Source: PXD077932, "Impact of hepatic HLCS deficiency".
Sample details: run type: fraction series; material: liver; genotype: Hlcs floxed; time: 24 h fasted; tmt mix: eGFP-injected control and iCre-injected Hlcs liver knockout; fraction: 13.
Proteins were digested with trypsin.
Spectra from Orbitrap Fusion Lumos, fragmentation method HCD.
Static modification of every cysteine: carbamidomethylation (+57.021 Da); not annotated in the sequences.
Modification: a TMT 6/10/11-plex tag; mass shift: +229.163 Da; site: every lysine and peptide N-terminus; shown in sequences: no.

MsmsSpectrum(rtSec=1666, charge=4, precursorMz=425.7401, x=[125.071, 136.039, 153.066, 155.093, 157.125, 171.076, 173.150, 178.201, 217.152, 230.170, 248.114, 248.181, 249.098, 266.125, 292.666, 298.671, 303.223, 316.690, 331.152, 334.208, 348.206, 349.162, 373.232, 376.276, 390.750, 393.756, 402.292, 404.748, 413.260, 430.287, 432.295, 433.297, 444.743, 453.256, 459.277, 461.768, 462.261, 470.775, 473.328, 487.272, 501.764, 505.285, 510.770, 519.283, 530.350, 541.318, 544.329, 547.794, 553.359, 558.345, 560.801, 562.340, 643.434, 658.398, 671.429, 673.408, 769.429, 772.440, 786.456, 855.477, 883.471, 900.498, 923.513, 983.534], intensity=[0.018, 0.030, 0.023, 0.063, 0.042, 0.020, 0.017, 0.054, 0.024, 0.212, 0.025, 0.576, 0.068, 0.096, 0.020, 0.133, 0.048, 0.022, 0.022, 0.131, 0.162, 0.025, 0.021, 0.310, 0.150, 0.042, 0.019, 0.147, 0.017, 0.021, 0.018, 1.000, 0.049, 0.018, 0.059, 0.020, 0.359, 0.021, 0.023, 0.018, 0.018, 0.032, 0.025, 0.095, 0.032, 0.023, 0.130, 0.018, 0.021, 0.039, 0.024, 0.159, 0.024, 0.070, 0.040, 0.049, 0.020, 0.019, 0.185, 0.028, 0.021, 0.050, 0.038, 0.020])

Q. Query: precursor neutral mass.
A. The expression (m/z − 1.00728) × 4 evaluates to 1698.931 Da.

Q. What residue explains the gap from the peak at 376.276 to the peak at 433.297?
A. The difference is 57.021, which corresponds to glycine (G), residue mass 57.021.

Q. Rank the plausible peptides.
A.
1. HQTVLDNTEGK [very strong]

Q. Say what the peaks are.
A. y2^2+ = 217.152 | tag ion = 230.170 | b3^2+ = 298.671 | b4^2+ = 348.206 | y1 = 376.276 | b5^2+ = 404.748 | y2 = 433.297 | b6-18^2+ = 453.256 | b6^2+ = 462.261 | b7-17^2+ = 510.770 | b7^2+ = 519.283 | y3-18 = 544.329 | b8-18^2+ = 560.801 | y3 = 562.340 | b6 = 923.513

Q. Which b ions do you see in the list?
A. b3, b4, b5, b6 and b7.

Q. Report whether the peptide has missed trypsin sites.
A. No site was missed.